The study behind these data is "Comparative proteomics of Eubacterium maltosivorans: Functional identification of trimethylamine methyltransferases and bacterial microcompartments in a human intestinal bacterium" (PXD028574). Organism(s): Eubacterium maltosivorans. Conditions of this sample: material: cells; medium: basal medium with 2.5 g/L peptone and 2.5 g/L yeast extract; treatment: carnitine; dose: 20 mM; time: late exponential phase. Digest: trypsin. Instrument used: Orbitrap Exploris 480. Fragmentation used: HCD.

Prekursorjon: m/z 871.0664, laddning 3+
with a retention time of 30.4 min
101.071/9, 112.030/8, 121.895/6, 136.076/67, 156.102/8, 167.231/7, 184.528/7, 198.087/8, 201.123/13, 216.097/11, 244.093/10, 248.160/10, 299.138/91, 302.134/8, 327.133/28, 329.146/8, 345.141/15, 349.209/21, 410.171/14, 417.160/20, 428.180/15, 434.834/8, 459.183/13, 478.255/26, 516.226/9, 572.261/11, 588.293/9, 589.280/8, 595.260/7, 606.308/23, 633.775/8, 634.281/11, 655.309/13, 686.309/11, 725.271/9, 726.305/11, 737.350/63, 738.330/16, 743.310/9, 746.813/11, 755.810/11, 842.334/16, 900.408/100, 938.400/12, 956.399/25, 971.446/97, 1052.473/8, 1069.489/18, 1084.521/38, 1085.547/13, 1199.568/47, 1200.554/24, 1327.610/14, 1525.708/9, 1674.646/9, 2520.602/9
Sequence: YYTAEDVNINTQDIAYMQETTK [0.99]
PTMs: none
Chemical formula: C113H171N27O42S
Calculated monoisotopic mass: 2610.1796 Da
Share of listed intensity explained: 78%
Bonds covered: 14 of 21
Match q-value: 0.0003
Taxon: Eubacterium maltosivorans
Peak annotations: y2 at 248.160, y3 at 349.209, y4 at 478.255, y5 at 606.308, y6 at 737.350, y7 at 900.408, y8 at 971.446, y9 at 1084.521, y10 at 1199.568, y11 at 1327.610, b2 at 327.133, b3 at 428.180, b8 at 956.399, b9 at 1069.489, y5-H2O at 588.293, y5-NH3 at 589.280, y11-H2O++ at 655.309, y13-NH3 at 1525.708, b3-H2O at 410.171, b6-H2O at 725.271, b8-H2O at 938.400, b9-NH3 at 1052.473, a2 at 299.138, int(NT-H2O) at 198.087, int(NT) at 216.097, int(QD) at 244.093, int(TAE) at 302.134, int(DVN) at 329.146, int(TQD) at 345.141, int(TAED) at 417.160, int(NTQD) at 459.183, imm Q at 101.071, imm Y at 136.076